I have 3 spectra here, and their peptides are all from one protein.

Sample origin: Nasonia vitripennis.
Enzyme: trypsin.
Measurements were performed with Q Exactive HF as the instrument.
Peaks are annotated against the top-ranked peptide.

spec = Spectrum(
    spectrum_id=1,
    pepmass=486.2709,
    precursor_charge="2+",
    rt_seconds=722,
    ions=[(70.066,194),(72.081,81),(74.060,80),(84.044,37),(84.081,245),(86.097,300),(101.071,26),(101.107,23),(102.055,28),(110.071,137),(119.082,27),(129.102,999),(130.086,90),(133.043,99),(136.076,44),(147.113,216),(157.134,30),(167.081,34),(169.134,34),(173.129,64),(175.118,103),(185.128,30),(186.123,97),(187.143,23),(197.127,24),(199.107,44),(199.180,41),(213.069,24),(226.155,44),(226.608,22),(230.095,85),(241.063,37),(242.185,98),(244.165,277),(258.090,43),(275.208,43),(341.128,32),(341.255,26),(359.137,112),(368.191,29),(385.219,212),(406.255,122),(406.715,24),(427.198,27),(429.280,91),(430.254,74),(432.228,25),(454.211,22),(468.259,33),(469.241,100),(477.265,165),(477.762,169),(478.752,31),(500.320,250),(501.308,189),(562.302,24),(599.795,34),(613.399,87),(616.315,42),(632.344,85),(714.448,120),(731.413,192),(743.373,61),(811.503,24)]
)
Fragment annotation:
70.066: immonium P
74.060: immonium T
84.081: immonium K-17
86.097: immonium L/I
101.107: immonium K
129.102: y1-18
130.086: y1-17
133.043: a1
147.113: y1
157.134: internal LA-28
185.128: internal LA
186.123: internal GK
199.107: internal PT
226.155: y2-18
230.095: a2
244.165: y2
258.090: b2
341.128: b3-18
359.137: b3
406.255: y8^2+
429.280: y4
454.211: b4-18
477.265: prec-18^2+
477.762: prec-17^2+
500.320: y5
613.399: y6
714.448: y7
811.503: y8
Potential peptides:
1) C[Carbamidomethyl]PTLAGKPK, probability 99%

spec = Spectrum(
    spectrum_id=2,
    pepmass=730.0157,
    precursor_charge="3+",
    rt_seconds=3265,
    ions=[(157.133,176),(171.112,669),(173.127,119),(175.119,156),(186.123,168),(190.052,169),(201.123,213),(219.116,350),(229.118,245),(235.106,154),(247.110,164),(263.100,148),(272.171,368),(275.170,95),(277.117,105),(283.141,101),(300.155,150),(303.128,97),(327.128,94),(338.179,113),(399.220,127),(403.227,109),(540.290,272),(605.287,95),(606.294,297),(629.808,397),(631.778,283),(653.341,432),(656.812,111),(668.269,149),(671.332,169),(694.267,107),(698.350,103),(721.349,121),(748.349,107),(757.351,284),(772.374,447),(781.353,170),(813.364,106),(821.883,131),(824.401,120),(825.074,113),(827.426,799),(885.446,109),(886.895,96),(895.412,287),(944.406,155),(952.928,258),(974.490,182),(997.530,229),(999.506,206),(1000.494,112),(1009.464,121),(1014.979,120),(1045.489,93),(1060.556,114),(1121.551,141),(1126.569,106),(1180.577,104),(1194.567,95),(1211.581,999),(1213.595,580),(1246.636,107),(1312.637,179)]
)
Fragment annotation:
171.112: b2
201.123: internal ID-28
229.118: internal ID
235.106: internal DF-28
263.100: internal DF
275.170: y2
277.117: internal FE
300.155: internal AID
303.128: internal SNT
327.128: internal PDN
399.220: b4
403.227: y3
540.290: y4
606.294: y10^2+
656.812: y11^2+
671.332: y5
748.349: y13-18^2+
757.351: y13^2+
772.374: y6
813.364: y14-17^2+
821.883: y14^2+
885.446: y7
886.895: y15-17^2+
895.412: y15^2+
944.406: y16-17^2+
952.928: y16^2+
999.506: y8
1009.464: y17^2+
1194.567: y10-17
1211.581: y10
1312.637: y11
Potential peptides:
1) VAIDFESNTPDNITMHQQK, probability 99%

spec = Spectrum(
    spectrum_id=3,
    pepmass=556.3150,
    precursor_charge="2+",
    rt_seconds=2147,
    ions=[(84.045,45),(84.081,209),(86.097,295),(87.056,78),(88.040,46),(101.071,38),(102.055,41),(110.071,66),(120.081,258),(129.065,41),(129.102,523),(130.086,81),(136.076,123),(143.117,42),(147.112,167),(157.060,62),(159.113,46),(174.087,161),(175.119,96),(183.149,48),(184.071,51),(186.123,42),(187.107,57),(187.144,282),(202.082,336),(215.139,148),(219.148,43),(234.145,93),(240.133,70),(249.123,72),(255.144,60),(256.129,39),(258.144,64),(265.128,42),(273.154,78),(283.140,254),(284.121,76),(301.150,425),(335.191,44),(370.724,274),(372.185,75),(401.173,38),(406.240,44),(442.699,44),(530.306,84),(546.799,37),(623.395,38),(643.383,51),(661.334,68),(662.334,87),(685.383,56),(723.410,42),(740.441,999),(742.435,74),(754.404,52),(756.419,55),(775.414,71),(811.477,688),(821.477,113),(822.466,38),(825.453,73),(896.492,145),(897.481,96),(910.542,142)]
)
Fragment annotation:
84.045: immonium Q-17
86.097: immonium L/I
87.056: a1
101.071: immonium Q
159.113: internal SV-28
174.087: a2
175.119: y1
184.071: b2-18
187.107: internal SV
202.082: b2
240.133: internal SVA-18
258.144: internal SVA
273.154: a3
283.140: b3-18
284.121: b3-17
301.150: b3
370.724: y6^2+
372.185: b4
406.240: y7^2+
530.306: y4
643.383: y5
723.410: y6-17
740.441: y6
811.477: y7
910.542: y8
Potential peptides:
1) NSVAPINQIR, probability 99%

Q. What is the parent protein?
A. Caspase-1 (100115867, A0A7M7GET5).

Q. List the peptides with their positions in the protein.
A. NSVAPINQIR (15-24), CPTLAGKPK (145-153), VAIDFESNTPDNITMHQQK (243-261).

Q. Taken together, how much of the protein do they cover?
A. 38 of 284 residues; coverage 13%.